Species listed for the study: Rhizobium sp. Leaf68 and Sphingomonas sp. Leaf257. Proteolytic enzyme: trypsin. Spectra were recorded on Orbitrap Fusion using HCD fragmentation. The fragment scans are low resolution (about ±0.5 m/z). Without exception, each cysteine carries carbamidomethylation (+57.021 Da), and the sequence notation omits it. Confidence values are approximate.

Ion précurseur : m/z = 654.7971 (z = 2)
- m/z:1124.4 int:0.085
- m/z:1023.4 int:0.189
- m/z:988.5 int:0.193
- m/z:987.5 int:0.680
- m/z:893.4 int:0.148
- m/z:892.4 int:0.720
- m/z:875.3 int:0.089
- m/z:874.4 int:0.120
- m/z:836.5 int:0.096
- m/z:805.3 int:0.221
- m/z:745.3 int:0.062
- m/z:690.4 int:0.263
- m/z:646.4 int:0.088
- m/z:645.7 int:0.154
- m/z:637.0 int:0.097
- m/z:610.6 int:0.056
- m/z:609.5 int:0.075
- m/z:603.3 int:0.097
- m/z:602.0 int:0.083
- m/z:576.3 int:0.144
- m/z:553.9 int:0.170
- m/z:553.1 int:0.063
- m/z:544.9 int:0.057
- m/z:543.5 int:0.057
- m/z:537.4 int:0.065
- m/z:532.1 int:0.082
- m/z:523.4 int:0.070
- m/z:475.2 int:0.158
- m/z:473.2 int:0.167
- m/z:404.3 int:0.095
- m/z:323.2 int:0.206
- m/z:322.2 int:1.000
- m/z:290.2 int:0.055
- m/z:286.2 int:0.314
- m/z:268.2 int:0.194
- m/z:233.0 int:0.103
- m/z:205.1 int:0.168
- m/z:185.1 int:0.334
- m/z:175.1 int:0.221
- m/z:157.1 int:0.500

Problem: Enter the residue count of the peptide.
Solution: 12 residues.

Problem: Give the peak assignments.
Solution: 892.4 (y_8); 157.1 (a_2); 185.1 (b_2); 286.2 (b_3); 690.4 (y_6); 175.1 (y_1); 805.3 (y_7); 268.2 (b_3-H2O); 1023.4 (y_9); 553.9 (y_10-H2O++); 475.2 (y_4); 645.7 (precursor-H2O++); 893.4 (y_8 isotope); 576.3 (y_5); 874.4 (y_8-H2O); 404.3 (y_3); 1124.4 (y_10); 290.2 (y_2)

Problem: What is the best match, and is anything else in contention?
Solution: ALTMSDNTANDR (99%)

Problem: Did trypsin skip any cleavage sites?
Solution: Zero.

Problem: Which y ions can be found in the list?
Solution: y1, y2, y3, y4, y5, y6, y7, y8, y9 and y10.